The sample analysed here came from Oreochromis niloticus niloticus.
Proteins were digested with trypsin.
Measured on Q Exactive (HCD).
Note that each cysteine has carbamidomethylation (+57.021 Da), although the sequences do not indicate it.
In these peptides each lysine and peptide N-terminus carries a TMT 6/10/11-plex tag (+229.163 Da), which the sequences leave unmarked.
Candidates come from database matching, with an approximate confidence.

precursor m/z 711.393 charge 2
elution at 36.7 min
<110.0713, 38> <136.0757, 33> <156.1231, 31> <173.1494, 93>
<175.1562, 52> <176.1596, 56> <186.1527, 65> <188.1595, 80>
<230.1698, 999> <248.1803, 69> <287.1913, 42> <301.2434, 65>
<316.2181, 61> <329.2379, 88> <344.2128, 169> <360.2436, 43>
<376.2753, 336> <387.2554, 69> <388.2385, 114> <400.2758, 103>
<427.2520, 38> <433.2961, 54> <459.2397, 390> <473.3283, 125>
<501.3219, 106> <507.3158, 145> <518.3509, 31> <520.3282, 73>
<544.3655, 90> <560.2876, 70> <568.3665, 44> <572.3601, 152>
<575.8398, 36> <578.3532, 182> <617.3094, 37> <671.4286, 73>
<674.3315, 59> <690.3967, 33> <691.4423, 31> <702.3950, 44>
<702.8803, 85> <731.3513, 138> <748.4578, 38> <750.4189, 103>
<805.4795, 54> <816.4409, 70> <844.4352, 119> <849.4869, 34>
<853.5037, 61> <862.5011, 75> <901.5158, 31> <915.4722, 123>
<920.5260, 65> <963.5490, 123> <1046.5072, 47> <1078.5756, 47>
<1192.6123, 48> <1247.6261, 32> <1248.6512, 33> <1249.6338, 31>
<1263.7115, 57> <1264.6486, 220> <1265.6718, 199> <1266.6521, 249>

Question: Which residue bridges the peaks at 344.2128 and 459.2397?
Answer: That is a gap of 115.0269, so it matches aspartate (D) (residue mass 115.0269).

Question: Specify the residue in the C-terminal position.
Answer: Lysine, written K.

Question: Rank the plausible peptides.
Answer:
  NDTGGGIAMK | 0.99

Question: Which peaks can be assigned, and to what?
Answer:
230.17	tag ion
316.22	a(1)
344.21	b(1)
376.28	y(1)
459.24	b(2)
507.32	y(2)
560.29	b(3)
578.35	y(3)
617.31	b(4)
674.33	b(5)
691.44	y(4)
702.40	precursor-18^2
702.88	precursor-17^2
731.35	b(6)
748.46	y(5)
805.48	y(6)
816.44	a(7)
844.44	b(7)
862.50	y(7)
915.47	b(8)
963.55	y(8)
1046.51	b(9)
1078.58	y(9)
Probable co-eluting peptide: GTIAVTESGK, charge 2, m/z 710.92; its peaks: b(2) 388.24, y(2) 433.30, b(3) 501.32, y(3) 520.33, b(4) 572.36, b(5) 671.43, y(5) 750.42, y(6) 849.49, b(7) 901.52, y(7) 920.53